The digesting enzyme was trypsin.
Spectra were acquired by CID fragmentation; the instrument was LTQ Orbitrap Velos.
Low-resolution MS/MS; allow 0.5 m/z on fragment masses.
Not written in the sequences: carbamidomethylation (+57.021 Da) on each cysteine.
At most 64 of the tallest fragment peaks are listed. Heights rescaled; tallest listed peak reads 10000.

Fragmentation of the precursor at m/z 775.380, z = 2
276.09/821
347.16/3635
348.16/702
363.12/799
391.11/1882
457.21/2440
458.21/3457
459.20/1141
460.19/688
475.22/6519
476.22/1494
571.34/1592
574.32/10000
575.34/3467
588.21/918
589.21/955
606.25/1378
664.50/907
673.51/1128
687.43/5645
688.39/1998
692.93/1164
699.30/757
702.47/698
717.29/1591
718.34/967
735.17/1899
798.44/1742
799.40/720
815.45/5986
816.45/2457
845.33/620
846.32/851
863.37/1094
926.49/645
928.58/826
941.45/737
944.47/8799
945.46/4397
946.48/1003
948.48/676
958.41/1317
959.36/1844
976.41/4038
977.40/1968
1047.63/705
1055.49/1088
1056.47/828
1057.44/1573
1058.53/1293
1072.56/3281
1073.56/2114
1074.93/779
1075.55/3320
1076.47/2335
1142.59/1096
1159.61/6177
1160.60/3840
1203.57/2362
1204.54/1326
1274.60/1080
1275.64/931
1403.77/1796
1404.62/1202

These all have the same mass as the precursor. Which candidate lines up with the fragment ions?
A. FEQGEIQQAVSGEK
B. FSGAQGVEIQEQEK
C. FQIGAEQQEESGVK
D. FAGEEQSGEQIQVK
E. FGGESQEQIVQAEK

(E)
Count the b and y ions that match: 6 for A, 4 for B, 4 for C, 3 for D and 19 for E.

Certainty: 99%
Annotated peaks:
574.32,y5
944.47,y8
475.22,y4
1159.61,y10
815.45,y7
687.43,y6
945.46,y8 isotope
976.41,b9
1160.60,y10 isotope
347.16,y3
575.34,y5 isotope
458.21,y4-NH3
1075.55,b10
1072.56,y9
816.45,y7 isotope
457.21,y4-H2O
1203.57,b11
1076.47,b10 isotope
1073.56,y9 isotope
688.39,y6 isotope
977.40,b9 isotope
735.17,b7
391.11,b4
959.36,b9-NH3
1403.77,b13
798.44,y7-NH3
571.34,y10-H2O++
717.29,b7-H2O
1057.44,b10-H2O
476.22,y4 isotope
606.25,b6
1204.54,b11 isotope
958.41,b9-H2O
1058.53,b10-H2O isotope
1404.62,b13 isotope
459.20,y4-NH3 isotope
673.51,y12++
1142.59,y10-NH3
863.37,b8
1055.49,y9-NH3
1274.60,b12
718.34,b7-H2O isotope
589.21,b6-NH3
1275.64,b12 isotope
588.21,b6-H2O
664.50,y12-H2O++
846.32,b8-NH3
1056.47,y9-NH3 isotope
276.09,y2
363.12,a4
799.40,y7-NH3 isotope
1047.63,a10
948.48,a9
926.49,y8-H2O
845.33,b8-H2O